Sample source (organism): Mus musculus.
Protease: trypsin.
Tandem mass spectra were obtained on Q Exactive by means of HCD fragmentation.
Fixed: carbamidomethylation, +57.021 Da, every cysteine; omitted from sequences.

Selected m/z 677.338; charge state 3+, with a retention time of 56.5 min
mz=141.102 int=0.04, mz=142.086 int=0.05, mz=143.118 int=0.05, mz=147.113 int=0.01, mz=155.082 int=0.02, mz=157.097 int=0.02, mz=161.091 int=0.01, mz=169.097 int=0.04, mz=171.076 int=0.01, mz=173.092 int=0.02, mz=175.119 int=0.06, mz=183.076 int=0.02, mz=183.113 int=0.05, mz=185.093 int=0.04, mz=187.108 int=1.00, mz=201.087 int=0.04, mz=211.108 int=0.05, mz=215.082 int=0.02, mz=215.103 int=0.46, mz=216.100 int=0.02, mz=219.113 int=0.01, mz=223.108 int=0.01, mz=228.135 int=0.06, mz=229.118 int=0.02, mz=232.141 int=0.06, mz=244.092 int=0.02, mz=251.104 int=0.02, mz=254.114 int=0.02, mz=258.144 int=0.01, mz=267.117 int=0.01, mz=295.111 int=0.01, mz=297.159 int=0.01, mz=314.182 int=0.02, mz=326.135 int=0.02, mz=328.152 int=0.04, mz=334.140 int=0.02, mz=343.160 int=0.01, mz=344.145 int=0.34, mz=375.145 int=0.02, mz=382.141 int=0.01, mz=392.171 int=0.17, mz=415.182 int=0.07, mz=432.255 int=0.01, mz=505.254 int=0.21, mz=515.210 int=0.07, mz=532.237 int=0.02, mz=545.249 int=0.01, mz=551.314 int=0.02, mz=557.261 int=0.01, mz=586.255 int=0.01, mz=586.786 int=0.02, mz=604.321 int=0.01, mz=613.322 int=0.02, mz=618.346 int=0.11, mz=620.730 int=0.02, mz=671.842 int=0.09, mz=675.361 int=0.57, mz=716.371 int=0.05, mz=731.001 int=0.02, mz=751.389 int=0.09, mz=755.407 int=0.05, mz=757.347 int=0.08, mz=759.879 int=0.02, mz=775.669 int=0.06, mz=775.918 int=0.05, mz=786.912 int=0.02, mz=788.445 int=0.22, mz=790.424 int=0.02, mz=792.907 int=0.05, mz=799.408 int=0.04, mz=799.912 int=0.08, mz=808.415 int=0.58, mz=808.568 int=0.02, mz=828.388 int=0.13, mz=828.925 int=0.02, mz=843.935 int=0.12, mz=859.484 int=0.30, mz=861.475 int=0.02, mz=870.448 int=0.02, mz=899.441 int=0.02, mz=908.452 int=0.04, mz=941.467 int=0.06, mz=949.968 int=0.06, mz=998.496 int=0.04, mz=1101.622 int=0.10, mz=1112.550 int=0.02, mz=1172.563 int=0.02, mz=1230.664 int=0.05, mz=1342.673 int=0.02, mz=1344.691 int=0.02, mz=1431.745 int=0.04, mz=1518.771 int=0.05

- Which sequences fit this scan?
  DVEAPSSNEK(gg)ALGLLCGR [very strong]

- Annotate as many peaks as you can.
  [(175.119, "y1+"), (232.141, "y2+"), (392.171, "y3+"), (505.254, "y4+"), (618.346, "y5+"), (675.361, "y6+"), (788.445, "y7+"), (859.484, "y8+"), (1101.622, "y9+"), (551.314, "y9++"), (1230.664, "y10+"), (1431.745, "y12+"), (716.371, "y12++"), (1518.771, "y13+"), (808.415, "y14++"), (843.935, "y15++"), (908.452, "y16++"), (215.103, "b2+"), (344.145, "b3+"), (415.182, "b4+"), (375.145, "y3-NH3+"), (799.408, "y14-H2O++"), (899.441, "y16-H2O++"), (326.135, "b3-H2O+"), (187.108, "a2+"), (141.102, "internal AP-CO"), (157.097, "internal PS-CO"), (169.097, "internal AP"), (173.092, "internal EA-CO"), (183.076, "internal EA-H2O"), (185.093, "internal PS"), (201.087, "internal EA"), (211.108, "internal VE-H2O"), (229.118, "internal VE"), (244.092, "internal NE"), (314.182, "internal K(gg)A"), (343.160, "internal APSS"), (515.210, "internal PSSNE"), (757.347, "internal PSSNEK(gg)"), (799.912, "y14-H2O++ 13C")]

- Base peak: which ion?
  The peak at m/z 187.108 is assigned to a2+, which represents the first 2 residues (DV), charge 1+, minus CO.

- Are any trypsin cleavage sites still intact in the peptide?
  None were missed.

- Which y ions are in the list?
  y1, y2, y3, y4, y5, y6, y7, y8, y9, y10, y12, y13, y14, y15 and y16.